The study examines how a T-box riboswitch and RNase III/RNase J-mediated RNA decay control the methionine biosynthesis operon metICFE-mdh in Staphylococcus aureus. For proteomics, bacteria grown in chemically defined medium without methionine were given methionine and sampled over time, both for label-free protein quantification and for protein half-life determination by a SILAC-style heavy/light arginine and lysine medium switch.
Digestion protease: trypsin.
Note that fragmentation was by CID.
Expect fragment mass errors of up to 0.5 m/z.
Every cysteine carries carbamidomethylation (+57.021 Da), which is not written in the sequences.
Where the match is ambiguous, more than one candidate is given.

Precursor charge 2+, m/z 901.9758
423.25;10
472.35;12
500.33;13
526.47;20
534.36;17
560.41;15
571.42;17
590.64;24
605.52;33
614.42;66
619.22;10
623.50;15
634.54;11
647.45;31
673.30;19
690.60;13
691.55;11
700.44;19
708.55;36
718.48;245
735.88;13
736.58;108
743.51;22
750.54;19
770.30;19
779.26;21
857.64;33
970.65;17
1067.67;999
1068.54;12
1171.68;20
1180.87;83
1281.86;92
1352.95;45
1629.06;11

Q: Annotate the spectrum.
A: y6 (614.42), y7 +E (743.51), y8 +N (857.64), y10 +PI (1067.67), y11 +L (1180.87), y12 +T (1281.86), y13 +A (1352.95), y15++ +GF (779.26), b6 (623.50), b7 +L (736.58), b16 (1629.06), b6-H2O (605.52), b7-H2O (718.48), a7 (708.55), y10 iso1 (1068.54)

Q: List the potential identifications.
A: FVGFATLPINEPEAAAR
P(correct): 99%